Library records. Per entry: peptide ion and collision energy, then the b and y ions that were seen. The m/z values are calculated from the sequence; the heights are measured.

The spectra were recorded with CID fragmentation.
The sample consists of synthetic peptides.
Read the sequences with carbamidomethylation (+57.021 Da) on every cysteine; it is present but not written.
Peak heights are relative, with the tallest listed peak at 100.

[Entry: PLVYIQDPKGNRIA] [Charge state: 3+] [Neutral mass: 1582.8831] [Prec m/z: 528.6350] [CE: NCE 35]
Product m/z | Abund | annotation
211.144 | 15 | b2
310.213 | 7 | b3
329.703 | 2 | y6²⁺
378.230 | 100 | y7²⁺
435.743 | 2 | y8²⁺
473.276 | 5 | b4
499.773 | 7 | y9²⁺
530.305 | 3 | y5
556.311 | 15 | b10²⁺
586.360 | 4 | b5
613.332 | 1 | b11²⁺
637.846 | 39 | y11²⁺
658.399 | 3 | y6
687.380 | 92 | y12²⁺
691.383 | 1 | b12²⁺
714.419 | 2 | b6
743.922 | 26 | y13²⁺
747.925 | 5 | b13²⁺
755.452 | 11 | y7
829.445 | 31 | b7
870.479 | 1 | y8

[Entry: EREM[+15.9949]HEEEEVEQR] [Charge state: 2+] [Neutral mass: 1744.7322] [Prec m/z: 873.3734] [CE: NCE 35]
Product m/z | Abund | annotation
286.151 | 11 | b2
303.178 | 83 | y2
415.194 | 5 | b3
432.220 | 7 | y3
531.289 | 41 | y4
543.711 | 3 | b8²⁺
562.229 | 2 | b4
657.767 | 4 | b10²⁺
660.331 | 49 | y5
699.288 | 7 | b5
722.288 | 7 | b11²⁺
730.802 | 7 | y11²⁺
786.318 | 8 | b12²⁺
789.374 | 54 | y6
808.852 | 100 | y12²⁺
828.331 | 25 | b6
918.416 | 54 | y7
957.373 | 31 | b7
1047.459 | 18 | y8
1086.416 | 29 | b8
1184.518 | 21 | y9
1215.458 | 36 | b9
1314.527 | 15 | b10
1331.553 | 19 | y10
1443.569 | 88 | b11
1460.596 | 4 | y11
1571.628 | 15 | b12

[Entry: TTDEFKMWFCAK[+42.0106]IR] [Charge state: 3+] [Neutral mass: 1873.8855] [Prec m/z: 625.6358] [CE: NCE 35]
Product m/z | Abund | annotation
203.103 | 5 | b2
288.203 | 4 | y2
318.130 | 2 | b3
345.192 | 4 | y5²⁺
418.726 | 7 | y6²⁺
447.172 | 3 | b4
458.309 | 7 | y3
511.766 | 4 | y7²⁺
520.231 | 3 | b8²⁺
529.346 | 18 | y4
577.286 | 3 | y8²⁺
593.766 | 12 | b9²⁺
594.241 | 8 | b5
641.333 | 9 | y9²⁺
673.781 | 3 | b10²⁺
689.376 | 20 | y5
709.299 | 2 | b11²⁺
714.868 | 20 | y10²⁺
722.336 | 2 | b6
779.389 | 18 | y11²⁺
794.352 | 2 | b12²⁺
836.445 | 100 | y6
850.894 | 3 | b13²⁺
853.376 | 4 | b7
887.426 | 5 | y13²⁺
1022.524 | 1 | y7
1039.455 | 4 | b8
1186.524 | 2 | b9

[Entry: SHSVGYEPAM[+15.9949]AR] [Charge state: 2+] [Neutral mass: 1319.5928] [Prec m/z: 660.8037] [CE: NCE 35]
Product m/z | Abund | annotation
225.098 | 50 | b2
246.156 | 4 | y2
312.130 | 18 | b3
345.666 | 1 | y6²⁺
393.191 | 26 | y3
411.199 | 12 | b4
468.220 | 13 | b5
561.281 | 58 | y5
617.288 | 11 | y11²⁺
631.283 | 26 | b6
690.324 | 34 | y6
760.326 | 43 | b7
853.387 | 27 | y7
910.409 | 100 | y8
928.416 | 2 | b9
1009.477 | 59 | y9
1075.451 | 3 | b10
1096.509 | 93 | y10
1146.488 | 3 | b11

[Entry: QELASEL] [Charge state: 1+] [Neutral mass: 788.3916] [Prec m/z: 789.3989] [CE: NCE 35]
Product m/z | Abund | annotation
258.108 | 6 | b2
261.145 | 2 | y2
348.177 | 11 | y3
371.193 | 26 | b3
419.214 | 8 | y4
442.230 | 34 | b4
529.262 | 29 | b5
532.298 | 36 | y5
658.304 | 100 | b6
661.340 | 8 | y6

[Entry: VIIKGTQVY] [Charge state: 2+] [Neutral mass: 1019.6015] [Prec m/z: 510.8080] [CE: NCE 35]
Product m/z | Abund | annotation
182.081 | 33 | y1
213.160 | 25 | b2
281.150 | 22 | y2
326.244 | 7 | b3
370.737 | 11 | b7²⁺
404.732 | 3 | y7²⁺
409.208 | 3 | y3
420.271 | 43 | b8²⁺
454.339 | 7 | b4
461.274 | 2 | y8²⁺
567.277 | 8 | y5
612.408 | 5 | b6
695.372 | 11 | y6
740.466 | 55 | b7
808.456 | 72 | y7
839.535 | 100 | b8

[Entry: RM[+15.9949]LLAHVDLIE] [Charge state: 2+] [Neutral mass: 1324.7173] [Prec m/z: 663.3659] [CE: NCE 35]
Product m/z | Abund | annotation
261.145 | 2 | y2
369.708 | 4 | b6²⁺
419.242 | 5 | b7²⁺
476.755 | 48 | b8²⁺
530.312 | 2 | b4
533.297 | 100 | b9²⁺
588.324 | 1 | y5
589.839 | 57 | b10²⁺
601.349 | 4 | b5
725.383 | 2 | y6
738.408 | 4 | b6
796.420 | 1 | y7
837.476 | 6 | b7
952.503 | 2 | b8
1065.587 | 2 | b9

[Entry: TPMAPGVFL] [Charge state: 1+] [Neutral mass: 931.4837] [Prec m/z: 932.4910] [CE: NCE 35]
Product m/z | Abund | annotation
279.170 | 1 | y2
401.185 | 13 | b4
532.313 | 100 | y5
555.260 | 3 | b6
603.350 | 23 | y6
654.328 | 49 | b7
734.391 | 3 | y7
801.396 | 40 | b8
831.443 | 2 | y8

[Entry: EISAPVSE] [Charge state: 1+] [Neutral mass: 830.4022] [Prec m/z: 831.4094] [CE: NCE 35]
Product m/z | Abund | annotation
401.203 | 2 | b4
431.214 | 100 | y4
498.256 | 1 | b5
502.251 | 11 | y5
589.283 | 15 | y6
597.324 | 12 | b6
684.356 | 10 | b7